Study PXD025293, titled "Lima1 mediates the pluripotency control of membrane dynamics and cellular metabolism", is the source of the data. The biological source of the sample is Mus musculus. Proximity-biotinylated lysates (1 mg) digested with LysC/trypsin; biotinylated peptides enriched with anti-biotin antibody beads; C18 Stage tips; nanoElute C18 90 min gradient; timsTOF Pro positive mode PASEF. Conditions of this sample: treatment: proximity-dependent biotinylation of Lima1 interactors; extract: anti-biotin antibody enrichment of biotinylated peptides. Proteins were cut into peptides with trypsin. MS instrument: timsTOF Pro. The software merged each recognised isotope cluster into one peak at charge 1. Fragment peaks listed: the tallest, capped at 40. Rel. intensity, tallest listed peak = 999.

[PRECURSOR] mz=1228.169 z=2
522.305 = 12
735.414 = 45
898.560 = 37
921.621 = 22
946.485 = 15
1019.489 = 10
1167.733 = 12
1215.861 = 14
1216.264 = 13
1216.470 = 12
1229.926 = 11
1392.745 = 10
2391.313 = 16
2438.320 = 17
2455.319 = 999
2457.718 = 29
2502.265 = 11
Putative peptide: ALSHLNVPVTVVLDAAVGYIM(ox)EK
Posterior probability: 0.60
Assignments: 522.305 b5 | 735.414 b7 +NV | 2455.319 parent